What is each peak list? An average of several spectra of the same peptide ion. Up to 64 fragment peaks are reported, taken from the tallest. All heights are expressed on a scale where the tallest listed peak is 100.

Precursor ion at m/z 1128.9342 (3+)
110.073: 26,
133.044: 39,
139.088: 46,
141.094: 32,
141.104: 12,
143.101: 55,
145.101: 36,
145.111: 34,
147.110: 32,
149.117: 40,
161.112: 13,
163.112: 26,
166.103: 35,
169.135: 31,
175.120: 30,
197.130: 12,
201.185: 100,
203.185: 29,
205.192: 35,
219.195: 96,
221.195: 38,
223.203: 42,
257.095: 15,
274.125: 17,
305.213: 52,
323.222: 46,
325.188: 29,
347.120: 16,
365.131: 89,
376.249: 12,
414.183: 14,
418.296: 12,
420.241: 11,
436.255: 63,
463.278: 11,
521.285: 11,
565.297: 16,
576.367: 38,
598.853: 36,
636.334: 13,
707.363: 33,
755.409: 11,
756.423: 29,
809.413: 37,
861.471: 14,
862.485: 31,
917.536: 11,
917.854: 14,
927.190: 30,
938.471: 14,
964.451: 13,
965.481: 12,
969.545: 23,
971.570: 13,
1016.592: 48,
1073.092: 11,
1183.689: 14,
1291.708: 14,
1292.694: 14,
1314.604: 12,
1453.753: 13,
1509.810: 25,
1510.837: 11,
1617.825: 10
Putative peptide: (+304.21)-MEAAGK(+304.21)PTDK(+304.21)PN(+0.98)LVC(+57.02)GPVQIC(+57.02)W
Certainty: 0.90
Alternative assignments: -
Elemental formula: C128[13C]21H242N37[15N]3O42S3 | Monoisotopic mass: 3383.7808 Da | Explained intensity: 25% | Backbone bonds with an ion: 9 of 21 | Order not shown by the fragments: G5-K6, P7-D9, P11-V14, C15-I20, C21-W22
Peak labels:
365.13 → y_2
938.47 → y_13(2+)
436.26 → b_1
565.30 → b_2
636.33 → b_3
707.36 → b_4
598.85 → b_6(2+)
1509.81 → b_9
755.41 → b_9(2+)
971.57 → b_10(2+)
1183.69 → b_14(2+)
1510.84 → b_20(2+)
347.12 → y_2-H2O
133.04 → imm C(cam)
305.21 → cleaved tag

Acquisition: The biological material was derived from Escherichia coli. The method of fragmentation was HCD.